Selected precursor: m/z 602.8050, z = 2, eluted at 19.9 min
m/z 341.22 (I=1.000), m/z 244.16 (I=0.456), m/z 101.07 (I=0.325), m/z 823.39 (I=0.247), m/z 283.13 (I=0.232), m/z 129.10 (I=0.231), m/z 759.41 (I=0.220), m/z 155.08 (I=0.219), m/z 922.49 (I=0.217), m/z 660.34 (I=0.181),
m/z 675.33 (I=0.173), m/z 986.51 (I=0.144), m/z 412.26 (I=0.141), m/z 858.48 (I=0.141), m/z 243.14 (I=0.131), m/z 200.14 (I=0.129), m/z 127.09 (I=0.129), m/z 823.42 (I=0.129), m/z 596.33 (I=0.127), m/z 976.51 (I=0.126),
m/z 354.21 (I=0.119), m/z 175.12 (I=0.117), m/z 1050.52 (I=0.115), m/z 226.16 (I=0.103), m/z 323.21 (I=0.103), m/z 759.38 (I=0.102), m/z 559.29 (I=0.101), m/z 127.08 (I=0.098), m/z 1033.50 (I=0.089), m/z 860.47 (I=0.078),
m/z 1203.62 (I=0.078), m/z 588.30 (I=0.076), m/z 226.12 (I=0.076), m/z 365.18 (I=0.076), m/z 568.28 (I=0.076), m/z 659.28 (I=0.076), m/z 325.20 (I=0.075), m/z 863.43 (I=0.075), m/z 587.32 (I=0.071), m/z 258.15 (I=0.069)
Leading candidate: GPQVYTM[Oxidation]APPK (confidence 99%)
Mods: oxidation on M7
Calculated monoisotopic mass: 1203.5958 Da
Precursor mass error: -0.3 ppm
Share of listed intensity explained: 58%
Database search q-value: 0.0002
Stretches of unproven order: G1-P2, P10-K11
Ion assignments: 101.07 -> immonium Q | 129.10 -> y1-H2O | 155.08 -> b2 | 226.16 -> y2-H2O | 244.16 -> y2 | 283.13 -> b3 | 341.22 -> y3 | 365.18 -> b4-NH3 | 412.26 -> y4 | 559.29 -> y5 | 660.34 -> y6 | 823.39 -> y7 | 922.49 -> y8 | 1033.50 -> y9-NH3 | 1050.52 -> y9

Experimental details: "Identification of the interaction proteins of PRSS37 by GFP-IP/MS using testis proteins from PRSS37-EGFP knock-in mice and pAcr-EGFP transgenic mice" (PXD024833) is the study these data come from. The biological material was derived from Mus musculus. Sample conditions: material: testis; genotype: PRSS37-EGFP knock-in heterozygous; extract: anti-GFP immunoprecipitation. Proteolysis: trypsin. The data come from TripleTOF 5600.